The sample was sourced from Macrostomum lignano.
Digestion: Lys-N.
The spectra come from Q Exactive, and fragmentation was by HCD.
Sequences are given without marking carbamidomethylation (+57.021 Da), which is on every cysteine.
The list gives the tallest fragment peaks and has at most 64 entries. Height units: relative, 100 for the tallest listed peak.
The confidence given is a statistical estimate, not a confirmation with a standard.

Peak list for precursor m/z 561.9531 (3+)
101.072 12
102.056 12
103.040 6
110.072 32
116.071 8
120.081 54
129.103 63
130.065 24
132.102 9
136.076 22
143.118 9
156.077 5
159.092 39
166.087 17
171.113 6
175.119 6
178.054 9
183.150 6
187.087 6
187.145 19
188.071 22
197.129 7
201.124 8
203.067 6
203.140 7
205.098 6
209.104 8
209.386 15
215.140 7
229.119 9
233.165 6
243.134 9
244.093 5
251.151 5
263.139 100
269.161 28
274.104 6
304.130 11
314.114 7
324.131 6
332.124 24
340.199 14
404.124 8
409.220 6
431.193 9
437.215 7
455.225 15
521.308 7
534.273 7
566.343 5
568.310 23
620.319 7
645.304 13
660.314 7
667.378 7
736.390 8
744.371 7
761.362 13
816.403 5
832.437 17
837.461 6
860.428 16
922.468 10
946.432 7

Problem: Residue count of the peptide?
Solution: 15 residues.

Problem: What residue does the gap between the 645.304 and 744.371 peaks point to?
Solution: The peaks are 99.067 apart, matching valine (V) with residue mass 99.068.

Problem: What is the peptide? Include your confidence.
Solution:
#1 KICDQVSDAVLDAHL [confident]

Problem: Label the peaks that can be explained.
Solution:
110.072 → imm H
269.161 → y(2)
568.310 → y(5)
455.225 → y(4)
340.199 → y(3)
645.304 → b(5)
101.072 → imm Q
922.468 → y(9)-H2O
132.102 → y(1)
667.378 → y(6)
437.215 → y(4)-H2O
744.371 → b(6)
946.432 → b(8)
251.151 → y(2)-H2O

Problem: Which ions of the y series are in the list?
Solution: y1, y2, y3, y4, y5 and y6.

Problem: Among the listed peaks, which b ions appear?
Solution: b5, b6 and b8.

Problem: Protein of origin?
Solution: S-adenosylmethionine synthase (BOX15_Mlig014959g2, A0A267EMZ1), residues 26 to 40 (other genes whose proteins hold it: 6).

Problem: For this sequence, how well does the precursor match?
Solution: The calculated m/z is 561.9505, so the error is +4.6 ppm.